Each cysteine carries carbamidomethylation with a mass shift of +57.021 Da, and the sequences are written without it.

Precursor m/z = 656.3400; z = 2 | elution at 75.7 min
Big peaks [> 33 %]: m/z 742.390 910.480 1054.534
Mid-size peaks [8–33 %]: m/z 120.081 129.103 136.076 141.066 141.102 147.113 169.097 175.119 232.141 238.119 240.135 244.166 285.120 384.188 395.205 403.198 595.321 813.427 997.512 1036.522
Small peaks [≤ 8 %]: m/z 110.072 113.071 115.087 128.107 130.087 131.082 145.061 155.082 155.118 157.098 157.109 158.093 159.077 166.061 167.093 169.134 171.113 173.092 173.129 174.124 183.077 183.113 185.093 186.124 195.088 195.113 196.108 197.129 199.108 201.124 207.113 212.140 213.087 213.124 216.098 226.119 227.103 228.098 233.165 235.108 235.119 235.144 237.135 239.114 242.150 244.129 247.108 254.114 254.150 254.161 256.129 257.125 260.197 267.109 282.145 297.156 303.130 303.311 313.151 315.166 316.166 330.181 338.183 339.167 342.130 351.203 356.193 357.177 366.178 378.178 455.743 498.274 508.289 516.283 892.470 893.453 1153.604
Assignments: y1 +R (175.119) | y2 +G (232.141) | y3 +Y (395.205) | y4 +I (508.289) | y5 +S (595.321) | y6 +F (742.390) | y7 +A (813.427) | y8 +P (910.480) | y8++ (455.743) | y9 +S (997.512) | y10 +G (1054.534) | y11 +V (1153.604) | b2 +GT (159.077) | b4 +VG (315.166) | y1-H2O (157.109) | y1-NH3 (158.093) | y3-NH3 (378.178) | y8-H2O (892.470) | y8-NH3 (893.453) | y10-H2O (1036.522) | b2-H2O (141.066) | b3-H2O (240.135) | b4-H2O (297.156) | b5-H2O (384.188) | a2 (131.082) | int. VG-CO (129.103) | int. PA-CO (141.102) | int. GS (145.061) | int. VG (157.098) | int. PA (169.097) | int. TV-CO (173.129) | int. TV-H2O (183.113) | int. SP (185.093) | int. TV (201.124) | int. FS-CO (207.113) | int. VGS-H2O (226.119) | int. FS (235.108) | int. SPA-H2O (238.119) | int. VGS (244.129) | int. SPA (256.129) | int. GSPA (313.151) | int. PAF (316.166) | int. SPAF (403.198) | int. PAFSI (516.283) | imm. F (120.081) | imm. Y (136.076)
Top candidate: GTVGSPAFSIYGR (0.99)
PTMs: none
Error: +2.7 ppm
Intensity explained: 70%
Bonds covered: 11 of 12
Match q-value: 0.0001
Protein: Ciliary microtubule associated protein 1B (Cimap1b, Q5M8M2)

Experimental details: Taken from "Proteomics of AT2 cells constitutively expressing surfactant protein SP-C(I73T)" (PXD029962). Origin (species): Mus musculus. Sample conditions: strain: C57BL/6J; material: isolated lung alveolar type 2 cells; genotype: Sftpc I73T knock-in with Emc3 deletion in AT2 cells (I73T/CreERT;Emc3 flox/flox). Enzyme used for proteolysis: trypsin. Instrument: Q Exactive HF; fragmentation: HCD.